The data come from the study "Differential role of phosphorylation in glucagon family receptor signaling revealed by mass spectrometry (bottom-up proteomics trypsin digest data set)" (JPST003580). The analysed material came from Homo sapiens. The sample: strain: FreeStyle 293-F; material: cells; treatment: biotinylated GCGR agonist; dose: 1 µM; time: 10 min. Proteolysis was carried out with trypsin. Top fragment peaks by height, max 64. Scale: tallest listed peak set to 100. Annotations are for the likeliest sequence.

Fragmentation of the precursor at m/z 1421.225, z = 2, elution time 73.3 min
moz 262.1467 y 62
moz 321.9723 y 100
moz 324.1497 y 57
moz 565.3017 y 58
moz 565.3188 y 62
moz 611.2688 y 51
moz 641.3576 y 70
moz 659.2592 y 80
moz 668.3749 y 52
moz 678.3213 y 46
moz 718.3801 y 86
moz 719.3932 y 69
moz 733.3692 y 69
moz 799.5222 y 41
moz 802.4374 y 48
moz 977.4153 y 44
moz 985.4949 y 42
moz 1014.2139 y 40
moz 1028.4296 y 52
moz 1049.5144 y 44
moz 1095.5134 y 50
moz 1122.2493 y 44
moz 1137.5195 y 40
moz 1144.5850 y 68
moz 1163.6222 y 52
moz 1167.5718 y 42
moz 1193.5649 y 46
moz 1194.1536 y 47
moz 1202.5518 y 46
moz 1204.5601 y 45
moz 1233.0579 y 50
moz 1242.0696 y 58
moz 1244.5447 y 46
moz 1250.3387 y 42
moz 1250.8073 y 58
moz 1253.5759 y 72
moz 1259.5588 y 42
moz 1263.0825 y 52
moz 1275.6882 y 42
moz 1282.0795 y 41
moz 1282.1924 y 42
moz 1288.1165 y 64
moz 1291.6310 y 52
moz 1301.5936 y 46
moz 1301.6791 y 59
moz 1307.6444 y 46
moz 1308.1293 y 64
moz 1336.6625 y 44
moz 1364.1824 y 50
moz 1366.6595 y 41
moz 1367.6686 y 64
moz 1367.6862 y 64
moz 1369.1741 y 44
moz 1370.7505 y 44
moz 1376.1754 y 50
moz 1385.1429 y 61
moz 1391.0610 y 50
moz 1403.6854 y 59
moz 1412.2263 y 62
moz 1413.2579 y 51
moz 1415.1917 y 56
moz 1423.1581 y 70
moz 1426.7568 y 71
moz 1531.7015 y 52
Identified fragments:
- 262.1467: y(2)
- 565.3017: y(5)
- 1426.7568: y(13)
- 641.3576: b(6)
- 1412.2263: parent-H2O++
Peptide call: VELLGETSIAEC(+57.02)LTYLDNGVVFVGSR (60%)